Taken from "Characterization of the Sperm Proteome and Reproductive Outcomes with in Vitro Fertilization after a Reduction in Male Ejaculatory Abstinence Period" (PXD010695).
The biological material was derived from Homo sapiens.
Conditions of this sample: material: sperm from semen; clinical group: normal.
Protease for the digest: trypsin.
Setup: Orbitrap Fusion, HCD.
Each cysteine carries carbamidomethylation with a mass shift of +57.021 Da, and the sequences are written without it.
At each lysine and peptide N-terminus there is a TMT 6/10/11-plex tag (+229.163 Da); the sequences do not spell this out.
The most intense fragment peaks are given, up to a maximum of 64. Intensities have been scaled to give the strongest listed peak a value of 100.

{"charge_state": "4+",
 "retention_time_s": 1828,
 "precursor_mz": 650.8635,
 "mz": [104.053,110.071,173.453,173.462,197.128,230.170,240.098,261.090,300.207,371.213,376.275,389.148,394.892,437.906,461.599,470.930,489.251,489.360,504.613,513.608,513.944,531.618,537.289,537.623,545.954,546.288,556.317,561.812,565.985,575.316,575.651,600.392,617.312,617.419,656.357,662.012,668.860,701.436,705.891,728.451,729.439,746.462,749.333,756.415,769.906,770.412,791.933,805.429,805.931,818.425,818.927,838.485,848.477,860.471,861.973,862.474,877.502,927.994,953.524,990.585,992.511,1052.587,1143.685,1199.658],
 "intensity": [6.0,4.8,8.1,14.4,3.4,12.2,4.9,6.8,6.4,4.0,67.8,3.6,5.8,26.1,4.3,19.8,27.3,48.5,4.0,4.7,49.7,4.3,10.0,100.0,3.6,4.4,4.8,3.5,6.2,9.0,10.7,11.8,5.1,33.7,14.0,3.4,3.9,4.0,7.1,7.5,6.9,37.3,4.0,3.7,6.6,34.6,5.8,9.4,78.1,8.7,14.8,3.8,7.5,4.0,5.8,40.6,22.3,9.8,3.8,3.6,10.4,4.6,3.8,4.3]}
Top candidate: SGN(+0.98)QHKAEVEAIMEQLK, 0.95
Elemental formula: C104[13C]12H193N26[15N]3O35S
Mass error: +0.0 ppm
Bonds covered: 13 of 16
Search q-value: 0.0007
Protein match: Outer dense fiber protein 2 (ODF2, Q5BJF6)
Organism: Homo sapiens
Observed mass: 2599.425 Da
Matched peaks:
376.275: y1
489.360: y2
617.419: y3
746.462: y4
877.502: y5
990.585: y6
489.251: b3
617.312: b4
556.317: b6(2+)
371.213: b6(3+)
394.892: b7(3+)
656.357: b8(2+)
437.906: b8(3+)
705.891: b9(2+)
470.930: b9(3+)
770.412: b10(2+)
513.944: b10(3+)
805.931: b11(2+)
537.623: b11(3+)
862.474: b12(2+)
575.316: b12(3+)
927.994: b13(2+)
992.511: b14(2+)
662.012: b14(3+)
600.392: y3-NH3
728.451: y4-H2O
729.439: y4-NH3
860.471: y5-NH3
261.090: int(ME)
389.148: int(MEQ)
104.053: imm(M)
110.071: imm(H)
230.170: intact tag
575.651: b12(3+)+i